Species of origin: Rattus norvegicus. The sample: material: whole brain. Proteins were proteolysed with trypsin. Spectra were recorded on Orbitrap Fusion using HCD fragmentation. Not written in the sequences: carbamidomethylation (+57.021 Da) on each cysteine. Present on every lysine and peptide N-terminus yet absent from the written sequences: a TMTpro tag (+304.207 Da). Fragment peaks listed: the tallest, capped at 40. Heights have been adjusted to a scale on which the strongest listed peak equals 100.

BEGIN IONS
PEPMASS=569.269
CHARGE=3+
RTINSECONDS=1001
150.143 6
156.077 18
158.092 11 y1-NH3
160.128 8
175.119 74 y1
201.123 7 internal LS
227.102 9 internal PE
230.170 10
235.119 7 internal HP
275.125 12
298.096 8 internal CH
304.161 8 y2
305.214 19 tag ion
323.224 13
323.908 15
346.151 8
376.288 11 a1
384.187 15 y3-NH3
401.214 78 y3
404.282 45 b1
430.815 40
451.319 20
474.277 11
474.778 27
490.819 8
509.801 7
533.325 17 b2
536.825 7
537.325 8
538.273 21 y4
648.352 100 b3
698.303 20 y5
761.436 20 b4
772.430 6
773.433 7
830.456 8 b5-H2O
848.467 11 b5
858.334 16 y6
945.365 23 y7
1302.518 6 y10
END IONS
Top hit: VEDLSCCHPER [99%]
Modifications: only the fixed ones
Chemical formula: C63[13C]7H113N19[15N]2O24S2
Monoisotopic mass: 1704.7884 Da
Bonds covered: 10 of 10
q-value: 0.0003
Taxon: Rattus norvegicus
Measured neutral mass: 1704.785 Da
Order not shown by the fragments: none